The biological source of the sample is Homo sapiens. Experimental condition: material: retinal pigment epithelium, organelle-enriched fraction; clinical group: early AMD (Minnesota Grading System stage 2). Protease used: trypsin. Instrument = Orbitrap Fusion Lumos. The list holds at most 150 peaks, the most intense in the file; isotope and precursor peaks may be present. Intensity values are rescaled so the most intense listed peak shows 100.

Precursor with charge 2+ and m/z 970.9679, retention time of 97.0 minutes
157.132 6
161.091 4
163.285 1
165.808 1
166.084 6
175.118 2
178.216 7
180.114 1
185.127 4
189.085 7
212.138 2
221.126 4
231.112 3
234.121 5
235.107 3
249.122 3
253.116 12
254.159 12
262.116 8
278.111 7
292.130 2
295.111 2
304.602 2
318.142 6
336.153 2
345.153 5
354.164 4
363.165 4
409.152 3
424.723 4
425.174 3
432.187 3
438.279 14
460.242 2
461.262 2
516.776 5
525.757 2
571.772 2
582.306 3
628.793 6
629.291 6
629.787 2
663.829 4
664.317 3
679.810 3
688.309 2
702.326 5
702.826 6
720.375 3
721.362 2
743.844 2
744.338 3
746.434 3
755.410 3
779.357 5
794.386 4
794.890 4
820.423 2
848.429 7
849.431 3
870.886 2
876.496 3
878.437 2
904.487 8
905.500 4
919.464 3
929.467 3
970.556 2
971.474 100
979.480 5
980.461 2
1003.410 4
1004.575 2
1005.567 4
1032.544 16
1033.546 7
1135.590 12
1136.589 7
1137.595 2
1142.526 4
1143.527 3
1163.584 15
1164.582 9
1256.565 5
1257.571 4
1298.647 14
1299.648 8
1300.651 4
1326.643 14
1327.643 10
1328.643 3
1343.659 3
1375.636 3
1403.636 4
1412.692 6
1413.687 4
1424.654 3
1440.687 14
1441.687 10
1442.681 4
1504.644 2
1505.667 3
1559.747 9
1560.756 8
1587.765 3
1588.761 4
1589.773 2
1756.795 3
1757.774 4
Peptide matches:
* IAPRPPNSAQMYNFTSF	0.99
Calculated monoisotopic mass: 1939.9251 Da | Bond coverage: 11 of 16 | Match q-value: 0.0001 | Precursor neutral mass: 1939.921 Da | Termini: one end was not made by the enzyme | Residues whose order the peaks leave open: I1-A2, P3-R4, P5-N7, S8-A9
Annotation:
  157.132 a2
  166.084 y1
  185.127 b2
  235.107 y2-H2O
  253.116 y2
  336.153 y3-H2O
  345.153 int(NFT-H2O)
  354.164 y3
  363.165 int(NFT)
  409.152 int(MYN)
  425.174 int(YNF)
  438.279 b4
  516.776 b10 2+
  582.306 b11 2+
  663.829 b12 2+
  746.434 b7
  794.386 b14 2+
  794.890 b14 2+ isotope
  876.496 a9
  904.487 b9
  1032.544 b10
  1033.546 b10 isotope
  1135.590 a11
  1136.589 a11 isotope
  1137.595 a11 2nd isotope
  1163.584 b11
  1164.582 b11 isotope
  1298.647 a12
  1299.648 a12 isotope
  1300.651 a12 2nd isotope
  1326.643 b12
  1327.643 b12 isotope
  1328.643 b12 2nd isotope
  1412.692 a13
  1413.687 a13 isotope
  1440.687 b13
  1441.687 b13 isotope
  1442.681 b13 2nd isotope
  1587.765 b14
  1588.761 b14 isotope
  1589.773 b14 2nd isotope
  1756.795 y15